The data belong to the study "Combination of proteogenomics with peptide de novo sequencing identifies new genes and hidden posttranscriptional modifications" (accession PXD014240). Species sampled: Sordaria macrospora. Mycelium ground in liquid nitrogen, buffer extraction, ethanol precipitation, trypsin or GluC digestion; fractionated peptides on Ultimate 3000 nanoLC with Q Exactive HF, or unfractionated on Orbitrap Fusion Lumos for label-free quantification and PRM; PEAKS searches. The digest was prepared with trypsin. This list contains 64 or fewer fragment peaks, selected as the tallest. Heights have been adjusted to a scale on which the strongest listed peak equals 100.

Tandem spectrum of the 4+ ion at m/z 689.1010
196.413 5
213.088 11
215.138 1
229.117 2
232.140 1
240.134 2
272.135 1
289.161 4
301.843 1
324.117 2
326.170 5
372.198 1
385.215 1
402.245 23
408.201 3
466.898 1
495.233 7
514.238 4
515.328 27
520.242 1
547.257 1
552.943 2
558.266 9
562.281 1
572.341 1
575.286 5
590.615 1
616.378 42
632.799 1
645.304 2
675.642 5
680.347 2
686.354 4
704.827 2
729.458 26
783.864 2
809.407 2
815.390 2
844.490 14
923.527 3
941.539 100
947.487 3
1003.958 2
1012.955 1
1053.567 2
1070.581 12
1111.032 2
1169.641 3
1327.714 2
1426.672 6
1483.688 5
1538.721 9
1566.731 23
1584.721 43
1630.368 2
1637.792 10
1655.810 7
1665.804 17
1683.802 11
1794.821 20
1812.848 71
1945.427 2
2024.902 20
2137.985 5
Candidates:
1. RSQGEKETQSGTHGTVEPDLTIINR	0.99
Elemental formula: C113H189N37O43
Theoretical neutral mass: 2752.3740 Da
Mass error: +0.3 ppm
Intensity explained: 91%
Cleavages seen: 16 of 24
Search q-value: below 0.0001
Source protein: NADP-dependent oxidoreductase domain-containing protein (SMACR_07934, A0A8S8ZDH5)
Protein positions: 266-290
Protein's organism: Sordaria macrospora
Neutral mass: 2752.375 Da
Stretches of unproven order: R1-Q3, G4-E5, T8-T12, N24-R25
What each peak is:
196.413 5 unassigned
213.088 11 internal PD
215.138 1 internal LT
229.117 2 internal VE
232.140 1 unassigned
240.134 2 unassigned
272.135 1 y2-NH3+
289.161 4 y2+
301.843 1 unassigned
324.117 2 unassigned
326.170 5 internal VEP
372.198 1 b3+
385.215 1 y3-NH3+
402.245 23 y3+
408.201 3 b7++
466.898 1 unassigned
495.233 7 b14+++
514.238 4 b9-NH3++
515.328 27 y4+
520.242 1 unassigned
547.257 1 unassigned
552.943 2 unassigned
558.266 9 b5+
562.281 1 unassigned
572.341 1 unassigned
575.286 5 unassigned
590.615 1 unassigned
616.378 42 y5+
632.799 1 unassigned
645.304 2 b12++
675.642 5 b19+++
680.347 2 unassigned
686.354 4 b6+
704.827 2 b13-H2O++
729.458 26 y6+
783.864 2 b15-H2O++
809.407 2 unassigned
815.390 2 b7+
844.490 14 y7+
923.527 3 y8-H2O+
941.539 100 y8+
947.487 3 unassigned
1003.958 2 b19-H2O++
1012.955 1 b19++
1053.567 2 y9-NH3+
1070.581 12 y9+
1111.032 2 b21-H2O++
1169.641 3 y10+
1327.714 2 y12+
1426.672 6 b13+
1483.688 5 b14+
1538.721 9 unassigned
1566.731 23 b15-H2O+
1584.721 43 b15+
1630.368 2 unassigned
1637.792 10 unassigned
1655.810 7 a16+
1665.804 17 b16-H2O+
1683.802 11 b16+
1794.821 20 b17-H2O+
1812.848 71 b17+
1945.427 2 unassigned
2024.902 20 b19+
2137.985 5 b20+